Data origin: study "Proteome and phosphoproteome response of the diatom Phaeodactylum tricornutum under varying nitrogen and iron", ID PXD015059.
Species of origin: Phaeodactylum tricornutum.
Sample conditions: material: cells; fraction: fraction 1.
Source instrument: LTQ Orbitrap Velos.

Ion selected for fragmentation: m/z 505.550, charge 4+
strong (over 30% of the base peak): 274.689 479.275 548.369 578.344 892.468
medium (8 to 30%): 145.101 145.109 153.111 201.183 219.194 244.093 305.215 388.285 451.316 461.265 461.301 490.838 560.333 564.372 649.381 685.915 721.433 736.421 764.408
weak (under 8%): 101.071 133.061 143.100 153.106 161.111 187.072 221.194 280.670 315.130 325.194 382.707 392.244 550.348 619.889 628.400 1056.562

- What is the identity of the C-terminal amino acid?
  Lysine, symbol K.

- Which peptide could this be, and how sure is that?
  1. (+304.21)-SSVADQFK(+304.21)PK(+304.21), 99%

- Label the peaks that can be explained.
  * 101.071 = imm(Q)
* 187.072 = int(AD)
* 244.093 = int(DQ)
* 274.689 = y2(2+)
* 305.215 = tag ion
* 315.130 = int(ADQ)
* 392.244 = b1
* 451.316 = y1
* 461.265 = b2-H2O
* 479.275 = b2
* 490.838 = y3(2+)
* 548.369 = y2
* 550.348 = a3
* 560.333 = b3-H2O
* 564.372 = y4(2+)
* 578.344 = b3
* 619.889 = y5-NH3(2+)
* 628.400 = y5(2+)
* 649.381 = b4
* 685.915 = y6(2+)
* 721.433 = y7(2+)
* 736.421 = b8(2+)
* 764.408 = b5
* 892.468 = b6

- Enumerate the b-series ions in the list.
  b1, b2, b3, b4, b5, b6 and b8.

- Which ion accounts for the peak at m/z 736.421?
  That's b8(2+) at m/z 736.421, in other words the first 8 residues (SSVADQFK), charge 2+.

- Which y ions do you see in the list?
  y1, y2, y3, y4, y5, y6 and y7.